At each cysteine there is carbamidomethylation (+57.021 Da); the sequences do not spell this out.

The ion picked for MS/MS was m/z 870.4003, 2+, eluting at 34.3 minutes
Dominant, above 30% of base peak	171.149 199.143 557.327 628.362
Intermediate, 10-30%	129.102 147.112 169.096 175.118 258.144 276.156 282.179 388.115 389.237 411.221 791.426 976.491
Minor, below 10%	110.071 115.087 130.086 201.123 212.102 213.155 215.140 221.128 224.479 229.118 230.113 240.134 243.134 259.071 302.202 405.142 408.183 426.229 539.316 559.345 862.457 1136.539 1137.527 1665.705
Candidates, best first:
* VVEEM[Oxidation]CNAYAPALEK, 99%
Calculated mass: 1738.7906 Da
Mass error: -2.6 ppm
Share of listed intensity explained: 79%
Cleavages seen: 10 of 14
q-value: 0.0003
Protein: Uncharacterized protein (PHATR_43801, B5Y4C7)
Residues: 306-320
Order not shown by the fragments: E3-M5, P11-A12
Marked peaks: 129.102 = y1-18, 130.086 = y1-17, 147.112 = y1, 169.096 = int AP, 171.149 = a2, 199.143 = b2, 201.123 = int VE-28, 215.140 = int LE-28, 229.118 = int VE, 240.134 = int APA, 243.134 = int LE, 258.144 = y2-18, 276.156 = y2, 282.179 = int PAL, 389.237 = y3, 411.221 = int PALE, 539.316 = y5-18, 557.327 = y5, 628.362 = y6, 791.426 = y7, 862.457 = y8, 976.491 = y9, 1136.539 = y10

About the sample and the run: Sampled organism(s): Phaeodactylum tricornutum. Sample conditions: strain: Pt1 CCMP2561; material: cells; time: 7 days. Protein cleavage by trypsin. Acquired on Q Exactive HF with HCD.